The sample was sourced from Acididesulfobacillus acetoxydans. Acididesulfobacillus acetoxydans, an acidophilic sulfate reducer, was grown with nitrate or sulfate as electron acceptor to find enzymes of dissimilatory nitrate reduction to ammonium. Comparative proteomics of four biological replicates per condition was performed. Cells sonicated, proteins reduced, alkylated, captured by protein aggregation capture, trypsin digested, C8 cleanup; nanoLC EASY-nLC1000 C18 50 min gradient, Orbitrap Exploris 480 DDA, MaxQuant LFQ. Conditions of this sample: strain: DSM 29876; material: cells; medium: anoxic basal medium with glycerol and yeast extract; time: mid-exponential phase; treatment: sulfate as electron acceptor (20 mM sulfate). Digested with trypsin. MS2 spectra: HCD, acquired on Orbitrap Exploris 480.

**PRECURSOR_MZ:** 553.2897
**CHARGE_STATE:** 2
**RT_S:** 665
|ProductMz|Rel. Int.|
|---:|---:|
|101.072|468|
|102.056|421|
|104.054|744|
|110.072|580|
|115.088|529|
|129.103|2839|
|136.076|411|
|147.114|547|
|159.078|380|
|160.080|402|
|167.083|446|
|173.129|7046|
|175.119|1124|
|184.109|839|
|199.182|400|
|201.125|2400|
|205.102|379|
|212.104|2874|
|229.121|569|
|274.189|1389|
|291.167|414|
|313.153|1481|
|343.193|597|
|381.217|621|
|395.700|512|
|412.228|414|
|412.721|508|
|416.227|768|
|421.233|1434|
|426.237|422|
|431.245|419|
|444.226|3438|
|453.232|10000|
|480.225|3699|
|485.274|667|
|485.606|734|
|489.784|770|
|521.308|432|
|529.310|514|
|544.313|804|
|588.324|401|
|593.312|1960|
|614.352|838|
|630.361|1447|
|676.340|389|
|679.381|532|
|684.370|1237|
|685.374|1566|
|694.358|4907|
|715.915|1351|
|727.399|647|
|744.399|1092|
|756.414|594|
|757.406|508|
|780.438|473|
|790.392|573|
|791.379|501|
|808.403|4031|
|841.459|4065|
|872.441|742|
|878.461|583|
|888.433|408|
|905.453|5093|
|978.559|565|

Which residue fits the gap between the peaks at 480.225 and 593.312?
A residue mass of 113.084, that of leucine or isoleucine (L/I), matches the observed gap of 113.087.

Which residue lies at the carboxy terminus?
That is arginine (R).

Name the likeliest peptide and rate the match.
1. TVPNTLSM(+15.99)AR, probability 99%

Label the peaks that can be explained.
175.12: y1; 480.23: y4; 593.31: y5; 694.36: y6; 808.40: y7; 905.45: y8; 453.23: y8^2; 201.13: b2; 416.23: y4-64; 529.31: y5-64; 630.36: y6-64; 744.40: y7-64; 790.39: y7-18; 791.38: y7-17; 395.70: y7-18^2; 841.46: y8-64; 888.43: y8-17; 421.23: y8-64^2; 444.23: y8-18^2; 173.13: a2; 184.11: internal-PN-28; 212.10: internal-PN; 313.15: internal-PNT; 426.24: internal-PNTL; 104.05: M immonium